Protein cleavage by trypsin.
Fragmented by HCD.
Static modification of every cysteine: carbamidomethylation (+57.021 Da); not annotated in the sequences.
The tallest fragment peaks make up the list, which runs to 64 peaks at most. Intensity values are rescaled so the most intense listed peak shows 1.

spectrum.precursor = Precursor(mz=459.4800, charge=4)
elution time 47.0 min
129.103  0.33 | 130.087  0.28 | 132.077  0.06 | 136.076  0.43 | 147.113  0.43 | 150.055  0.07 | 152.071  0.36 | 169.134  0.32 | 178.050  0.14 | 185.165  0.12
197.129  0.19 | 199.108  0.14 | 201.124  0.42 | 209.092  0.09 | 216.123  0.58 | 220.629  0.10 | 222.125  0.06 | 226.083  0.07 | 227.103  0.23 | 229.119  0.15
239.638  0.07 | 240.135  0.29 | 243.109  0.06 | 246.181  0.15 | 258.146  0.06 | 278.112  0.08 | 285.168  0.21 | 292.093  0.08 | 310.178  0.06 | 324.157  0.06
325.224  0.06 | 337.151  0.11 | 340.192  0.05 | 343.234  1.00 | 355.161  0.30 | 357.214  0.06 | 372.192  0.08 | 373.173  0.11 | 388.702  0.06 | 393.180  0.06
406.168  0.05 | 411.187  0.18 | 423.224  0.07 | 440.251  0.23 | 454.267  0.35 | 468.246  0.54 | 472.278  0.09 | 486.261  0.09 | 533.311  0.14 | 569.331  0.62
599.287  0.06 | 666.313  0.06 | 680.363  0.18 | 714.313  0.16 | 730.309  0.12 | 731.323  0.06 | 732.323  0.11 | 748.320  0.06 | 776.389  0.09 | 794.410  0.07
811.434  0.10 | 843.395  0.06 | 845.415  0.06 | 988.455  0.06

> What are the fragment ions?
147.113 (y1 +K); 246.181 (y2 +V); 343.234 (y3 +P); 472.278 (y4 +E); 569.331 (y5 +P); 285.168 (y5^2); 811.434 (y7 +NQ); 258.146 (b2 +EK); 373.173 (b3 +D); 486.261 (b4 +I); 748.320 (b6 +M[Oxidation]D); 129.103 (y1-H2O); 130.087 (y1-NH3); 325.224 (y3-H2O); 454.267 (y4-H2O); 680.363 (y6-NH3); 340.192 (y6-H2O^2); 794.410 (y7-NH3); 666.313 (y11-H2O^2); 240.135 (b2-H2O); 355.161 (b3-H2O); 468.246 (b4-H2O); 730.309 (b6-H2O); 843.395 (b7-H2O); 169.134 (internal-PV-CO); 197.129 (internal-PV); 199.108 (internal-PE-CO); 201.124 (internal-DI-CO); 209.092 (internal-PE-H2O); 227.103 (internal-PE); 229.119 (internal-DI); 243.109 (internal-NQ); 278.112 (internal-YN); 324.157 (internal-PEP); 357.214 (internal-KDI); 423.224 (internal-PEPV); 136.076 (immonium Y)

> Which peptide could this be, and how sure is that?
EKDIM[Oxidation]DLYNQPEPVK
Reliability: firm
Alternatives: n/a